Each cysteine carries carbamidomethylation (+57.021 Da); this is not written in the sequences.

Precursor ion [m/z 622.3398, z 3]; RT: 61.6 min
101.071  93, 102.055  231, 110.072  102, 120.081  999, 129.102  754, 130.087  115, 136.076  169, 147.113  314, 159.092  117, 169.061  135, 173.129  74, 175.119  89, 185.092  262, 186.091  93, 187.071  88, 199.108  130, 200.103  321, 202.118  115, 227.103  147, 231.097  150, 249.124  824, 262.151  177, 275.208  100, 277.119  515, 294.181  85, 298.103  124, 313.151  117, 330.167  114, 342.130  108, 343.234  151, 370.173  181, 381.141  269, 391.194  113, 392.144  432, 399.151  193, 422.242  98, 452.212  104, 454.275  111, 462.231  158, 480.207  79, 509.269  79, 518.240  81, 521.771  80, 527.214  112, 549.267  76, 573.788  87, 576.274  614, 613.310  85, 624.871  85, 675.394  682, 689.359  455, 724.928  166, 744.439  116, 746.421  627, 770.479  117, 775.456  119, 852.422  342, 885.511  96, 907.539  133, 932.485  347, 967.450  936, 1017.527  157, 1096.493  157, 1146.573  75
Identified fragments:
147.113  y1
275.208  y2
770.479  y7
907.539  y8
454.275  y8^2
624.871  y11^2
675.394  y12^2
724.928  y13^2
775.456  y14^2
187.071  b2
129.102  y1-H2O
130.087  y1-NH3
169.061  b2-H2O
298.103  b3-H2O
399.151  b4-H2O
102.055  a1
110.072  imm(H)
Best hit: EGETVTEVIHGEPVIKK
Estimated probability: 99%
Modifications: none
Formula: C82H137N21O28
Mass error: +1.8 ppm
Matched intensity: 25%
Bonds covered: 9 of 16
Species: Mus musculus
Order not fixed by the main ion series: E1-G2, E7-I9, G11-I15
Probable co-eluting peptide: FEDYLNAESR, 2+, precursor 622.28. Ions: y1 175.119, y2 262.151, b2 277.119, y3 391.194, b3 392.144, y4 462.231, y5 576.274, y6 689.359, y7 852.422, y8 967.450, y9 1096.493

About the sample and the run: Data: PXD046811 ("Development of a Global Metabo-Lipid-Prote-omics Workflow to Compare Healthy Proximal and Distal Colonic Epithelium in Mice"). Sampled organism(s): Mus musculus. Conditions of this sample: genotype: wild type; health: healthy. Protease for the digest: trypsin. Mass spectrometer: Q Exactive HF-X. Fragmentation method: HCD.